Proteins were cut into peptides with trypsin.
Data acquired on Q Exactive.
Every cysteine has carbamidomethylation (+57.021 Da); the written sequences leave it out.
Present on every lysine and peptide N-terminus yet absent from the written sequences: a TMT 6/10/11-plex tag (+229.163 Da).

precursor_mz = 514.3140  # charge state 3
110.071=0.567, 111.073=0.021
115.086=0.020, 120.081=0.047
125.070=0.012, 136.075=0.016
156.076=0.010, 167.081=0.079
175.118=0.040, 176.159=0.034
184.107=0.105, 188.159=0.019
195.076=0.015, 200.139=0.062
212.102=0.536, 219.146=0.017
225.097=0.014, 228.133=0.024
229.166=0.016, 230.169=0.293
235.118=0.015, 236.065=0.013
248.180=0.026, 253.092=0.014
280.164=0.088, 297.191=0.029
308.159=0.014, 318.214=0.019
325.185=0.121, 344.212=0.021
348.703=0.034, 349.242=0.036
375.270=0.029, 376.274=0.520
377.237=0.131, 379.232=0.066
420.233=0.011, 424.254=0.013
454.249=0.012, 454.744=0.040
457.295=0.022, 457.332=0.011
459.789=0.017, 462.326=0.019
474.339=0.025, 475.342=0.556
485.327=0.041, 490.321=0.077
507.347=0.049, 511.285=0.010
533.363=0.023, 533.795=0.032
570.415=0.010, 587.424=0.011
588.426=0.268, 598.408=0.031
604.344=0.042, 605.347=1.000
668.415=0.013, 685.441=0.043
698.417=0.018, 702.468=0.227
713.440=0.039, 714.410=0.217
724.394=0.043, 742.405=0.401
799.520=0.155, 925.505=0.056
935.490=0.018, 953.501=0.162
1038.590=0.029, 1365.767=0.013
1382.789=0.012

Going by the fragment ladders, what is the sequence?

Precursor m/z = 514.3140, charge = 3+, neutral mass = 1539.920 Da.

y series (read from the C-terminus; start 19.018, water plus a proton):
y1 376.274: +357.256 = K(+229.16)
y2 475.342: +99.068 = V
y3 588.426: +113.084 = L/I
y4 702.468: +114.042 = N
y5 799.520: +97.052 = P
From the last y ion up to MH+: 741.41 = a stretch that the mass alone does not identify

b-ion ladder, read starting at the N-terminus, from a single proton (1.007):
b1 377.237: +376.230 = F with the terminal +229.16
b2 490.321: +113.084 = L/I
b3 605.347: +115.026 = D
b4 742.405: +137.058 = H
b6 953.501: +211.096 = possibly N + P
Gap from the last b ion to MH+ - H2O: 569.42 = a stretch that the mass alone does not identify

The peptide matched here is FLDHPNIVK; its mass is calculated as 1539.918 Da. These steps cannot tell L from I.

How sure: 0.99
Fragment annotation: 376.274 y1 +K | 475.342 y2 +V | 588.426 y3 +I | 702.468 y4 +N | 799.520 y5 +P | 377.237 b1 +F | 490.321 b2 +L | 605.347 b3 +D | 742.405 b4 +H | 420.233 b5^2 +P | 953.501 b6 +N | 533.795 b7^2 +I | 457.332 y2-18 | 570.415 y3-18 | 685.441 y4-17 | 724.394 b4-18 | 935.490 b6-18 | 349.242 a1 | 462.326 a2 | 714.410 a4 | 925.505 a6 | 184.107 PN-28 internal | 200.139 NI-28 internal | 212.102 PN internal | 225.097 DH-28 internal | 228.133 NI internal | 235.118 HP internal | 253.092 DH internal | 325.185 PNI internal | 424.254 PNIV internal | 110.071 imm(H) | 120.081 imm(F) | 230.169 cleaved tag